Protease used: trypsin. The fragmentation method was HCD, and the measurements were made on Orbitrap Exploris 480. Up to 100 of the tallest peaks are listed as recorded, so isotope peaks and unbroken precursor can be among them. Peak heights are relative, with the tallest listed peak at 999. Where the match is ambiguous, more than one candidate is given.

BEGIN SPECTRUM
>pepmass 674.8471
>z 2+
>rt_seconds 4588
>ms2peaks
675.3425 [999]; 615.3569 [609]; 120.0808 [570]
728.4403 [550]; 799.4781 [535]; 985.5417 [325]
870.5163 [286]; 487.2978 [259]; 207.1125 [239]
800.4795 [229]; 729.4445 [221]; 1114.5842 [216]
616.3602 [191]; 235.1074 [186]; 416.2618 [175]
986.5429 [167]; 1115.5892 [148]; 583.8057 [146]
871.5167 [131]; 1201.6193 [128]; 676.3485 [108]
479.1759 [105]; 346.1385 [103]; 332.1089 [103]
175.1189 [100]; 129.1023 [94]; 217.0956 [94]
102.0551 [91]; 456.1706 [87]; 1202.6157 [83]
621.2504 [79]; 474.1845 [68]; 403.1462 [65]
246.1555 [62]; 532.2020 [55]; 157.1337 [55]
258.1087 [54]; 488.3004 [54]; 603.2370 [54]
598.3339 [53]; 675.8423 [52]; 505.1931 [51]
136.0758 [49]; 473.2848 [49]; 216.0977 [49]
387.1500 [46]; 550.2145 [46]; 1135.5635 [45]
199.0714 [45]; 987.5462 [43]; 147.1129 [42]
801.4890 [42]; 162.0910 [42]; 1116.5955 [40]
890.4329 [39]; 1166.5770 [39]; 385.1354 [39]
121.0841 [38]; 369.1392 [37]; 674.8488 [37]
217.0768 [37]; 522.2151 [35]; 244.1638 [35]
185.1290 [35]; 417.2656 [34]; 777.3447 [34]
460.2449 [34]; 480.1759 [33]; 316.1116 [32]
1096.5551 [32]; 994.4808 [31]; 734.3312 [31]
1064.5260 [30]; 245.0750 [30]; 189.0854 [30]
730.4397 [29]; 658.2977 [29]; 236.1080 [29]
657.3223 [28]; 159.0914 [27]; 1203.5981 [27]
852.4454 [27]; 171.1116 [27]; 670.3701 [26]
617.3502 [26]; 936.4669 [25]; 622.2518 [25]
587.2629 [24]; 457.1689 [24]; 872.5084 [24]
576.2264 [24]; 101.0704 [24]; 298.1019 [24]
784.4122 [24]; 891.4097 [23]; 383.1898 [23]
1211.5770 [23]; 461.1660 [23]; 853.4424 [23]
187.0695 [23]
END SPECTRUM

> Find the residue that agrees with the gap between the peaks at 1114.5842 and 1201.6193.
The spacing of 87.0351 matches serine (S), whose residue mass is 87.0320.

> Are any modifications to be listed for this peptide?
None.

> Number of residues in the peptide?
13 residues.

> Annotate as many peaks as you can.
y1 (175.1189), y2 (246.1555), y4 (416.2618), y5 (487.2978), y6 (615.3569), y7 (728.4403), y8 (799.4781), y9 (870.5163), y10 (985.5417), y11 (1114.5842), y12 (1201.6193), b2 (235.1074), b4 (479.1759), b5 (550.2145), b6 (621.2504), b7 (734.3312), y6-17 (598.3339), b2-18 (217.0956), b3-18 (346.1385), b4-18 (461.1660), b5-18 (532.2020), b6-18 (603.2370), a2 (207.1125), a5 (522.2151), prec^2 (674.8488), AI-28 internal (157.1337), GL internal (171.1116), AI internal (185.1290), DA internal (187.0695), ED internal (245.0750), DAA internal (258.1087), EDA-18 internal (298.1019), EDA internal (316.1116), SED internal (332.1089), EDAA internal (387.1500), SEDA internal (403.1462), imm(Q) (101.0704), imm(E) (102.0551), imm(F) (120.0808), imm(F) M+1 (121.0841), b2 M+1 (236.1080), y4 M+1 (417.2656), b4 M+1 (480.1759), y5 M+1 (488.3004), y6 M+1 (616.3602), b6 M+1 (622.2518), y7 M+1 (729.4445), y8 M+1 (800.4795), y8 M+2 (801.4890), y9 M+1 (871.5167), y10 M+1 (986.5429), y10 M+2 (987.5462), y11 M+1 (1115.5892), y11 M+2 (1116.5955), y12 M+1 (1202.6157)

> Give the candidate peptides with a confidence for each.
FSEDAAIQAGLAR [very high, 99%]

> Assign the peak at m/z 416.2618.
Identity of m/z 416.2618: y4 - the last 4 residues (GLAR), charge 1+.

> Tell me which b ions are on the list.
b2, b4, b5, b6 and b7.

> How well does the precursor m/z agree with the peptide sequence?
Expected m/z 674.8464; deviation +1.0 ppm.

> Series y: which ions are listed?
y1, y2, y4, y5, y6, y7, y8, y9, y10, y11 and y12.